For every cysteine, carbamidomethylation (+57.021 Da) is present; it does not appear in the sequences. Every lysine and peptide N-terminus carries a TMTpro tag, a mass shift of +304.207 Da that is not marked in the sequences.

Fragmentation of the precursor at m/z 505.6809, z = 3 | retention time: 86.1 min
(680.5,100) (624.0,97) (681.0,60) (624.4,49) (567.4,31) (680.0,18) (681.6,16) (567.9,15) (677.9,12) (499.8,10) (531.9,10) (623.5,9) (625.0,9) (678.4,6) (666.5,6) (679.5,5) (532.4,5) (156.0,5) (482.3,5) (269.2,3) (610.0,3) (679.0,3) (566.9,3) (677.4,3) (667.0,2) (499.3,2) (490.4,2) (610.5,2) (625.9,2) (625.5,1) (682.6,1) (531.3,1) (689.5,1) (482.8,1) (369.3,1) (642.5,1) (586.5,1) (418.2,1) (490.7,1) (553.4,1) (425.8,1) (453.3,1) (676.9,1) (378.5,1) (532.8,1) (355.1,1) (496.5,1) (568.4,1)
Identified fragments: 156.0 (y1), 269.2 (y2), 482.3 (b3^2+), 499.8 (precursor-18^3+), 531.9 (b4^2+), 567.4 (b5^2+), 624.0 (b6^2+), 680.5 (b7^2+)
Proposed peptide: KLLVALLH
Estimated probability: 0.99
Runners-up: none
Calculated monoisotopic mass: 1514.0205 Da; Precursor mass error: +0.2 ppm; Share of listed intensity explained: 51%; Bond coverage: 5 of 7; Order taken from the database: K1-L3

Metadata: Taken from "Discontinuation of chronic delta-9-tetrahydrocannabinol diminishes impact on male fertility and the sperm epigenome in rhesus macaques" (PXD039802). The sample derives from Macaca mulatta. Recorded for this sample: run type: fraction series; material: seminal fluid; mixed conditions: pre-THC, moderate THC, heavy THC and post-discontinuation samples plus pooled reference. Proteins were cut into peptides with trypsin. The mass spectrometer was Orbitrap Fusion. Fragments were measured at unit resolution, so match them within 0.5 m/z.